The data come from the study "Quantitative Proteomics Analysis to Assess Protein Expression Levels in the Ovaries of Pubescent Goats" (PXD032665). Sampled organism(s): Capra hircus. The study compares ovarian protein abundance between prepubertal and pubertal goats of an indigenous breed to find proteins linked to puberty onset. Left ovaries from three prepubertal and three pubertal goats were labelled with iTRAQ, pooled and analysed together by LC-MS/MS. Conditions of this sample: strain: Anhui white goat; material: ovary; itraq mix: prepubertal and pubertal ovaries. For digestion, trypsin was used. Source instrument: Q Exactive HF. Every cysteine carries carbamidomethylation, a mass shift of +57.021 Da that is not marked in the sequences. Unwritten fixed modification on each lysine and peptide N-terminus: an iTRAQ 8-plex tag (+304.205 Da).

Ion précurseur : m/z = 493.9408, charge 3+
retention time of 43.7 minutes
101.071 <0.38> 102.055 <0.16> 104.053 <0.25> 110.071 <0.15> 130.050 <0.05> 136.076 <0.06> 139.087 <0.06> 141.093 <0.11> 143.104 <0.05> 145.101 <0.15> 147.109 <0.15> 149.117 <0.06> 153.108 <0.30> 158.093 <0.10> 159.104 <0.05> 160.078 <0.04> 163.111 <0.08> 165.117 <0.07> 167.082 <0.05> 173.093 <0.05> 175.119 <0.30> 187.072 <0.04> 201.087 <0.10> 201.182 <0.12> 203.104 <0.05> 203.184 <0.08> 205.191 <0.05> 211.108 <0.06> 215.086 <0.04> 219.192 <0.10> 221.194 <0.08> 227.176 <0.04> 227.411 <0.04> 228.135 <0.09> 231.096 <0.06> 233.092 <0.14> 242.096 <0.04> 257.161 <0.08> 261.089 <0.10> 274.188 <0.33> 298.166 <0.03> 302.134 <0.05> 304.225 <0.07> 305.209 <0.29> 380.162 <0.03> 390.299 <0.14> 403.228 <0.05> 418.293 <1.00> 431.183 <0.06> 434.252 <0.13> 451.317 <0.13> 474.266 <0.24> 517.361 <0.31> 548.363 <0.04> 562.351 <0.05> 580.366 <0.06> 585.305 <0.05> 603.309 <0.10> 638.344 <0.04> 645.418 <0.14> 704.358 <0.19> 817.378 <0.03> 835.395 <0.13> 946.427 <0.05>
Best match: IVQMTEAEVR, 99%
Monoisotopic mass: 1478.8070 Da; Intensity explained: 61%; Backbone bonds with an ion: 9 of 9; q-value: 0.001; Precursor neutral mass: 1478.801 Da; Order not fixed by the main ion series: none
Peak annotations:
- 175.119: y1
- 274.188: y2
- 403.228: y3
- 474.266: y4
- 603.309: y5
- 704.358: y6
- 835.395: y7
- 418.293: b1
- 517.361: b2
- 645.418: b3
- 158.093: y1-NH3
- 257.161: y2-NH3
- 585.305: y5-H2O
- 817.378: y7-H2O
- 946.427: y8-NH3
- 390.299: a1
- 173.093: EA-CO internal
- 201.087: EA internal
- 203.104: TE-CO internal
- 228.135: VQ internal
- 231.096: TE internal
- 302.134: TEA internal
- 101.071: Imm-Q
- 102.055: Imm-E
- 104.053: Imm-M
- 305.209: cleaved tag